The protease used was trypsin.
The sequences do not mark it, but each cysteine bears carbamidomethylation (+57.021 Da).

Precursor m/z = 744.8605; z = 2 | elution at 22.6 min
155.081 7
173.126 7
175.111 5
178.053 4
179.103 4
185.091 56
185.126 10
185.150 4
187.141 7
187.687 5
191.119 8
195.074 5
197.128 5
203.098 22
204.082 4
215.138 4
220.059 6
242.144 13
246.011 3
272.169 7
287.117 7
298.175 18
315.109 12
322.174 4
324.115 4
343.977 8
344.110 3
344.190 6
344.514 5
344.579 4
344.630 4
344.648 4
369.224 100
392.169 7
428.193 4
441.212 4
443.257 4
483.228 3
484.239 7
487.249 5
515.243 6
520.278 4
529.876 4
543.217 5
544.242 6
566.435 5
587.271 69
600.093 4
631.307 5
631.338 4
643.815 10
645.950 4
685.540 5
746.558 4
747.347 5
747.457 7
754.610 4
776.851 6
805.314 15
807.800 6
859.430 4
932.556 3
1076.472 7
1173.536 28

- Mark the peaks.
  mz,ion
272.169,y2
369.224,y3
484.239,y4
631.307,y5
859.430,y7
1076.472,y9
1173.536,y10
587.271,y10(2+)
643.815,y11(2+)
203.098,b2
185.091,b2-H2O
298.175,b3-H2O
175.111,a2
155.081,internal-PG
187.141,internal-TL-CO
197.128,internal-TL-H2O
215.138,internal-TL
315.109,internal-PGC
428.193,internal-LPGC
543.217,internal-PGCLD

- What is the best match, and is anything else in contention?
  TTLPGCLDFDPPR [0.99]

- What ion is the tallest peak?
  The m/z 369.224 peak is y3, meaning the last 3 residues (PPR), charge 1+.

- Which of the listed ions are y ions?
  y2, y3, y4, y5, y7, y9, y10 and y11.

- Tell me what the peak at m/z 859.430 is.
  It is y7 at m/z 859.430: the last 7 residues (LDFDPPR), charge 1+.

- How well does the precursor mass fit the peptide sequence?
  theoretical_mz=744.8612; error=-1.0 ppm.